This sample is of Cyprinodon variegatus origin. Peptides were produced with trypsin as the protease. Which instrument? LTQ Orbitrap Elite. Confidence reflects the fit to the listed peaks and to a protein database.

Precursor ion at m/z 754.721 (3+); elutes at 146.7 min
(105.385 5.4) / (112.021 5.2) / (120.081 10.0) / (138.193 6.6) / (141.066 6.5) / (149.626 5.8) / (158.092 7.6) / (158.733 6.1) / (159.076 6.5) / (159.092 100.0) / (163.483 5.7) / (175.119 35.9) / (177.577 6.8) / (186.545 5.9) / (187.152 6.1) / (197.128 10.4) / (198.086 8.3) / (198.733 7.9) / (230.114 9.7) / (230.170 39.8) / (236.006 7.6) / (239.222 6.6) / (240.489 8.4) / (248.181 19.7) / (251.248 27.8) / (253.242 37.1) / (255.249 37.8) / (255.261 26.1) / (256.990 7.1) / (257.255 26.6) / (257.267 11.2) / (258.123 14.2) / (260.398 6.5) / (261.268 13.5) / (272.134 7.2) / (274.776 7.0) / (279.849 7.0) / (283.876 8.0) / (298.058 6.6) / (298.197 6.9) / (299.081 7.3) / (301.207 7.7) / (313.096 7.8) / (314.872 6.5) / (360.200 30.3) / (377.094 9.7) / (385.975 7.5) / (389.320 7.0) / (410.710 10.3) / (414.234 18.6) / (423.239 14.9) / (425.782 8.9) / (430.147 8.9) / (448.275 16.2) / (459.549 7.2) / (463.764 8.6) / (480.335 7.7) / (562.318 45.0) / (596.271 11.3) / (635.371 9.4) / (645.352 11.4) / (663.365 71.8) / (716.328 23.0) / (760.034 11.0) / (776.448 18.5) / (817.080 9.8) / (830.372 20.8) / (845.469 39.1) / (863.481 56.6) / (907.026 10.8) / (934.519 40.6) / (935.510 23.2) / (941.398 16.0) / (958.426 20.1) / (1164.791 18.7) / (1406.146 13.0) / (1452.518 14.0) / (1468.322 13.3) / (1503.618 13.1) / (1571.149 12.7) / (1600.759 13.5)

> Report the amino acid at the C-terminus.
R, arginine.

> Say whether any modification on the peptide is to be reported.
Yes, list a TMT 6/10/11-plex tag on the N-terminus.

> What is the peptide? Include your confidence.
[+229.1629]-AFNTLSAWALQNGPSDANR
Probability correct: 99%

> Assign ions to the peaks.
  175.119 y1
  360.200 y3
  716.328 y7
  830.372 y8
  958.426 y9
  301.207 b1
  448.275 b2
  562.318 b3
  663.365 b4
  776.448 b5
  863.481 b6
  934.519 b7
  158.092 y1-NH3
  272.134 y2-NH3
  941.398 y9-NH3
  645.352 b4-H2O
  845.469 b6-H2O
  635.371 a4
  141.066 SA-H2O internal
  159.076 SA internal
  258.123 AW internal
  120.081 immonium F
  159.092 immonium W
  230.170 intact tag

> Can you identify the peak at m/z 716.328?
The peak at m/z 716.328 belongs to y7, i.e. the last 7 residues (GPSDANR), charge 1+.